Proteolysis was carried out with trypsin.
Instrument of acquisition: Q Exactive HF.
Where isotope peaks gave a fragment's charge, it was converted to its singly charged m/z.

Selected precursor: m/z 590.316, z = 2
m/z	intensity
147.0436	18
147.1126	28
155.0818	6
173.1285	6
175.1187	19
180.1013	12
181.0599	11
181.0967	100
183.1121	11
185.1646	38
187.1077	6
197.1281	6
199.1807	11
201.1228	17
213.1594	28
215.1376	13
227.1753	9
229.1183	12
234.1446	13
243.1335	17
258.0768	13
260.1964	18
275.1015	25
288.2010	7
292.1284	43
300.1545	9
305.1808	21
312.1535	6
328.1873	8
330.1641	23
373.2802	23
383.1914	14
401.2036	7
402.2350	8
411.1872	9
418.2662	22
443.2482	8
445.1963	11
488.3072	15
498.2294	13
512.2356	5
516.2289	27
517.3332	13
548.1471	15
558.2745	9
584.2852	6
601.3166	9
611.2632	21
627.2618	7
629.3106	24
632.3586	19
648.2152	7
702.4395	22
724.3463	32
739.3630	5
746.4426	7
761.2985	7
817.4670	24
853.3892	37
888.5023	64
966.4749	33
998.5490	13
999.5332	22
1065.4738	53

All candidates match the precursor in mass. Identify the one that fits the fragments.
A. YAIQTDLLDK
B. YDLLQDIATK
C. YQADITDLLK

Answer: C (YQADITDLLK). b and y ions matched: 2 for A, 1 for B and 8 for C.

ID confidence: high
Peak annotations:
mz,ion
147.11,y1
260.20,y2
275.10,b2-NH3
292.13,b2
300.15,ADI internal
312.15,DIT-H2O internal
330.16,DIT internal
373.28,y3
401.20,ADIT internal
443.25,ITDL internal
488.31,y4
702.44,y6
817.47,y7
888.50,y8
998.55,y9-H2O
999.53,y9-NH3